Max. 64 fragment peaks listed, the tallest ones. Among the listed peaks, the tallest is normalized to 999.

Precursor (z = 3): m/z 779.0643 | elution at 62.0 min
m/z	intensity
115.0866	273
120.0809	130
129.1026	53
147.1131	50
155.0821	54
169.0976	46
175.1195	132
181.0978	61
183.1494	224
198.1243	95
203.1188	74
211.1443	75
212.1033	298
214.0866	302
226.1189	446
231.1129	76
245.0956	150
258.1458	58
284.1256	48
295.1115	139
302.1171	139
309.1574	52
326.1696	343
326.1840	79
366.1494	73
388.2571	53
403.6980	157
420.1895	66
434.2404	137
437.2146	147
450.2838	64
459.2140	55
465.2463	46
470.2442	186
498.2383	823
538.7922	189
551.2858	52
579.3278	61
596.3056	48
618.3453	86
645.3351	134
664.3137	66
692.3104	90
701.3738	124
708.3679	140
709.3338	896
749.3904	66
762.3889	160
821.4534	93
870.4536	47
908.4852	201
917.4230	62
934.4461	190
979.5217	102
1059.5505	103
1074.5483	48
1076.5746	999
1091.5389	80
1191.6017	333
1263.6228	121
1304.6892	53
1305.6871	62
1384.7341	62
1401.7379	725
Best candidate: PM[Oxidation]GPVPNPQPIDPASLEEFKR
Probability: 99%
Modified residues: oxidation on M2
Theoretical neutral mass: 2334.1678 Da
Matched intensity: 79%
From protein: Plasmalemma vesicle-associated protein (PLVAP, Q9BX97)
Protein positions: 403-423
Measured neutral mass: 2334.171 Da
Order taken from the database: P1-M2, P4-V5, P6-N7, P8-Q9, F19-K20
Annotated peaks: 120.0809 is imm(F), 155.0821 is internal GP, 169.0976 is internal PA, 175.1195 is y1, 181.0978 is b2-CH4SO, 183.1494 is internal PI-CO, 198.1243 is internal PQ-CO, 211.1443 is internal PI, 212.1033 is internal PN, 226.1189 is internal PQ, 245.0956 is b2, 284.1256 is internal DPA, 302.1171 is b3, 309.1574 is internal PNP, 326.1696 is internal PID, 434.2404 is b5-CH4SO, 437.2146 is internal PNPQ, 450.2838 is y3, 470.2442 is a5, 498.2383 is b5, 538.7922 is y9 2+, 551.2858 is internal PQPID, 579.3278 is y4, 596.3056 is y10 2+, 645.3351 is b7-CH4SO, 692.3104 is b7-NH3, 701.3738 is y12 2+, 708.3679 is y5, 709.3338 is b7, 821.4534 is y6, 870.4536 is b9-CH4SO, 908.4852 is y7, 917.4230 is b9-NH3, 934.4461 is b9, 979.5217 is y8, 1059.5505 is y9-NH3, 1076.5746 is y9, 1191.6017 is y10, 1304.6892 is y11, 1305.6871 is y11 isotope, 1401.7379 is y12

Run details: The sample is from Homo sapiens. Recorded for this sample: clinical group: histologically normal; time: adult; material: pancreas; extract: basic reversed-phase peptide fractionation; method: basic reversed-phase fractionation, LTQ Orbitrap Elite; fraction: 13. Protease used: trypsin. Fragmentation = HCD.